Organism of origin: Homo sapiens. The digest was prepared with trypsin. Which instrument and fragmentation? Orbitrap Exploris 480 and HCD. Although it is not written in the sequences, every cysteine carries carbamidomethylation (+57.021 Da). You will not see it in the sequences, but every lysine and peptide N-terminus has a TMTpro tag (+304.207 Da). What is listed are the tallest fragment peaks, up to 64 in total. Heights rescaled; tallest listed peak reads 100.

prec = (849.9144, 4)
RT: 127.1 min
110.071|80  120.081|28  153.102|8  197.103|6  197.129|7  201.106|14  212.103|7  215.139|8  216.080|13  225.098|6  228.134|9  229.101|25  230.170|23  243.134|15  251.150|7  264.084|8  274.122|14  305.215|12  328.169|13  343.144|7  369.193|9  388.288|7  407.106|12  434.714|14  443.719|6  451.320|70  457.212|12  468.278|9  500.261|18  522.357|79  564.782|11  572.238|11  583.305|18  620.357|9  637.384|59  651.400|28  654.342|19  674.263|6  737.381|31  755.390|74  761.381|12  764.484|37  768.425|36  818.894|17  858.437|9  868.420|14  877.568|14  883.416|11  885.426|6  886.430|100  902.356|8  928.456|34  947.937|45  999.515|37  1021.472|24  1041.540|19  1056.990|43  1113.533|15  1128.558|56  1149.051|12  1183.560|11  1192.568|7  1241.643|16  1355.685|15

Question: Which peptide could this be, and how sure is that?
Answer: YDATMIEINPMVEDSDGAVLCMDAK
Est. probability: 99%

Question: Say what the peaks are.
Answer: 886.430 is b5, 522.357 is y2, 755.390 is b4, 451.320 is y1, 637.384 is y3, 1128.558 is b7, 999.515 is b6, 768.425 is y4, 928.456 is y5, 737.381 is b4-H2O, 229.101 is int PM, 654.342 is b3, 1041.540 is y6, 583.305 is b2, 1241.643 is b8, 1355.685 is b9, 243.134 is int IE, 868.420 is b5-H2O, 201.106 is int PM-CO, 274.122 is int LC, 328.169 is int PMV, 457.212 is int PMVE, 407.106 is int CMD, 305.215 is cleaved tag, 572.238 is int PMVED, 228.134 is int IN, 858.437 is a5, 468.278 is b1, 620.357 is y3-NH3, 215.139 is int IE-CO, 343.144 is int NPM, 212.103 is int NP

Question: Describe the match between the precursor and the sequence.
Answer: That is an error of +0.9 ppm, since the calculated m/z is 849.9136.